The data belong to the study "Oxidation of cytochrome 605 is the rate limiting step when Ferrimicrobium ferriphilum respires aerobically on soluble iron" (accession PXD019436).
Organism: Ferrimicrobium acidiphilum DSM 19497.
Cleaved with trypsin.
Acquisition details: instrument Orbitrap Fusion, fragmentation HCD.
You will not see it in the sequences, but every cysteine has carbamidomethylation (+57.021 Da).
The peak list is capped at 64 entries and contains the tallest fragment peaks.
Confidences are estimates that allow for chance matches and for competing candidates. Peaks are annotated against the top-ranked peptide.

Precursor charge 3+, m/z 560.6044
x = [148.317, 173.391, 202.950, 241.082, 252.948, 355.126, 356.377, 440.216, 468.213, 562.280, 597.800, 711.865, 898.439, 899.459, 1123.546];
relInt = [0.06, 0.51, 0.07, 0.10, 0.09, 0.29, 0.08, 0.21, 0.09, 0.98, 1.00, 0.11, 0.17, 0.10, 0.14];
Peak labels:
- y8, 898.439
- y10 +PQ, 1123.546
- y10^2, 562.280
- y11^2 +A, 597.800
- b2-H2O, 241.082
- b3-H2O, 355.126
- b4-H2O, 468.213
Best candidate: EENIAPQAAHEEVSR (confidence 60%)
Neutral mass: 1678.791 Da